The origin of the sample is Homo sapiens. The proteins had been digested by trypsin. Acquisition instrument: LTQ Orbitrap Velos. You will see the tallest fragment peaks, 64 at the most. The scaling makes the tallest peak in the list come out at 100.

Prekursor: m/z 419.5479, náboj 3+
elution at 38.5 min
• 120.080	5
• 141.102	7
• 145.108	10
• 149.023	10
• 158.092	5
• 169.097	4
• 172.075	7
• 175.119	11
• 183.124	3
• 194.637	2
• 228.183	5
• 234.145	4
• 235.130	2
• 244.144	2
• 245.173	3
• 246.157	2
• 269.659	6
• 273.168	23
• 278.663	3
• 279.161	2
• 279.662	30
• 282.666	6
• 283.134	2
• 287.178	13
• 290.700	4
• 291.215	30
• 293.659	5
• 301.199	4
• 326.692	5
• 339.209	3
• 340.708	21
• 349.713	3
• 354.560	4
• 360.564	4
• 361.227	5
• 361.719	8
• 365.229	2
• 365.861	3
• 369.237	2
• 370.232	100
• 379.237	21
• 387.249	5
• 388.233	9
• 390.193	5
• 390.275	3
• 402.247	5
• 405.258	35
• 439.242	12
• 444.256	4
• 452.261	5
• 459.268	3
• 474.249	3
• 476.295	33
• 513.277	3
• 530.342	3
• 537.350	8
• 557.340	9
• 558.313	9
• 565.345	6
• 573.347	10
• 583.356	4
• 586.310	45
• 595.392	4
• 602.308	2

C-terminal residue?
Lysine, written K.

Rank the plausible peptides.
[iTRAQ4plex]-QPS[Phospho]FPANK[iTRAQ4plex] (secure)

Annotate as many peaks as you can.
291.215: y1; 405.258: y2; 476.295: y3; 573.347: y4; 287.178: y4^2; 273.168: b1; 387.249: y2-H2O; 388.233: y2-NH3; 459.268: y3-NH3; 278.663: y4-NH3^2; 439.242: b3-H3PO4; 586.310: b4-H3PO4; 245.173: a1; 120.080: F immonium; 145.108: tag ion

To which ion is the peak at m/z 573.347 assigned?
The peak at m/z 573.347 is assigned to y4, which represents the last 4 residues (PANK), charge 1+.

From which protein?
Rab11 family-interacting protein 1 (RAB11FIP1, Q6WKZ4), residues 658 to 665.

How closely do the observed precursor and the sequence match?
Computed m/z 419.5475, giving +1.0 ppm error.